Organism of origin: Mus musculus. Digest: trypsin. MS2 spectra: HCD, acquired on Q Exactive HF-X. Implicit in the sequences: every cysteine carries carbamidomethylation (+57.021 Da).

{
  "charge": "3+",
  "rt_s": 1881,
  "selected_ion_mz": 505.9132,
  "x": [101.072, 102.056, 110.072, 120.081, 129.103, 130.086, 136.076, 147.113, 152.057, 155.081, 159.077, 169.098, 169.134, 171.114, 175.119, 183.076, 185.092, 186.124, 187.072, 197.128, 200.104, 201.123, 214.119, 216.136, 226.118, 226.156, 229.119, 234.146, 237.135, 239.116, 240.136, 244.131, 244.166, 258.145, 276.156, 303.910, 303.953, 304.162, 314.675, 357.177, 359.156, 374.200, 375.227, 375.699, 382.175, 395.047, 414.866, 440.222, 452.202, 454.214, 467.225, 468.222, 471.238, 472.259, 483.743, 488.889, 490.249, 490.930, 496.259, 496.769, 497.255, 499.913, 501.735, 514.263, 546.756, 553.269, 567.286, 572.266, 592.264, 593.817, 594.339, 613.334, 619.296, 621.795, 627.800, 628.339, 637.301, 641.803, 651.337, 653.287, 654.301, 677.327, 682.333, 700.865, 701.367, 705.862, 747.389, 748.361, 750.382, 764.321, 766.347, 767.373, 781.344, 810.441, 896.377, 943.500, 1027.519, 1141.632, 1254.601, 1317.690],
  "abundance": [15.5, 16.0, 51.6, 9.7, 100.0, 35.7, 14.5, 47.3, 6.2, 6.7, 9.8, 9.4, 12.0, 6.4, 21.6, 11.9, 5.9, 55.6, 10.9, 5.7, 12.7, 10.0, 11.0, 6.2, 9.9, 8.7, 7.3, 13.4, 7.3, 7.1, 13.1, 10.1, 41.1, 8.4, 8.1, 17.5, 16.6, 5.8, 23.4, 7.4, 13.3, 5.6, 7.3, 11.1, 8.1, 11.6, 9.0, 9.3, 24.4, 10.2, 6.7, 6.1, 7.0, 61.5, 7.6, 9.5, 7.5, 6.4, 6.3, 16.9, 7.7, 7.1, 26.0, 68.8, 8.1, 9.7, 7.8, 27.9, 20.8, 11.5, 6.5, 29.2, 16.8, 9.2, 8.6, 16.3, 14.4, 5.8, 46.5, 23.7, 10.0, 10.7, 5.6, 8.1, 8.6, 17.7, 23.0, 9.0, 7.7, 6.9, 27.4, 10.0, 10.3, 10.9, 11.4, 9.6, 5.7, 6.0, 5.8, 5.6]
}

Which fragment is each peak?
immonium E 102.06
immonium H 110.07
y1-H2O 129.10
y1-NH3 130.09
y1 147.11
y2-H2O 216.14
int. GVS-H2O 226.12
y2 234.15
int. GVS 244.13
b6^2 375.70
b7^2 440.22
y8^2 452.20
b8^2 483.74
b4-H2O 496.26
prec-H2O^3 499.91
y9^2 501.74
b4 514.26
b10^2 592.26
b5 613.33
y6-H2O 619.30
y6 637.30
b11^2 641.80
b6 750.38
y7 766.35

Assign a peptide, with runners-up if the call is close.
RELDVHESCGVSK, probability 0.99

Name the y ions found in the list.
y1, y2, y6, y7, y8 and y9.

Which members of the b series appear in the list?
b4, b5, b6, b7, b8, b10 and b11.

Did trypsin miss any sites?
Missed after R1; count 1.

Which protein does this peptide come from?
Kunitz-type protease inhibitor 2 (Spint2, Q9WU03), residues 30 to 42.